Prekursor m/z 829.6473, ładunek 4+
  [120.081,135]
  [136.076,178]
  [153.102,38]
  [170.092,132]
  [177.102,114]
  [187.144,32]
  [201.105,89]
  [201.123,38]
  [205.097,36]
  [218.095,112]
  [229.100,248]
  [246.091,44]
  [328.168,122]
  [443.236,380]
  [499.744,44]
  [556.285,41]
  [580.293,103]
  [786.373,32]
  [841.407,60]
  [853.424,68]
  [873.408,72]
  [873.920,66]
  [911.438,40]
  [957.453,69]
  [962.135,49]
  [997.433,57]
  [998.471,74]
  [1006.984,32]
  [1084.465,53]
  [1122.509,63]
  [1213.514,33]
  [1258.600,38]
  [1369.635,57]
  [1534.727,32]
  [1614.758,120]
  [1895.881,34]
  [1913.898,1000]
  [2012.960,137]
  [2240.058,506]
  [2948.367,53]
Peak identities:
- imm(F), 120.08
- imm(Y), 136.08
- a2, 177.10
- b2, 205.10
- y5, 443.24
- y10 2+, 499.74
- y11 2+, 556.29
- y6, 580.29
- y16-CH4SO 2+, 841.41
- b7, 853.42
- y16 2+, 873.41
- y9, 911.44
- y10, 998.47
- b10, 1122.51
- y12, 1258.60
- y13-NH3, 1369.64
- y15, 1614.76
- y27, 2948.37
Leading candidate: GFYSLERPGDFSTIMDIQM[Oxidation]LSAM[Oxidation]IHPGGGR (confidence 90%)
Modifications: oxidation on M19 and oxidation on M23
Formula: C144H223N39O45S3
Error: +2.4 ppm
Explained intensity: 36%
Backbone bonds with an ion: 12 of 29
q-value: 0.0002
Neutral mass: 3314.560 Da

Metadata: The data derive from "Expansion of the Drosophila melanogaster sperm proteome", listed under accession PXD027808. This one is from Drosophila melanogaster. Conditions of this sample: strain: w1118; material: sperm from seminal vesicles; time: 7 days old; medium: cornmeal medium. Digested with trypsin. Acquisition was done on Q Exactive.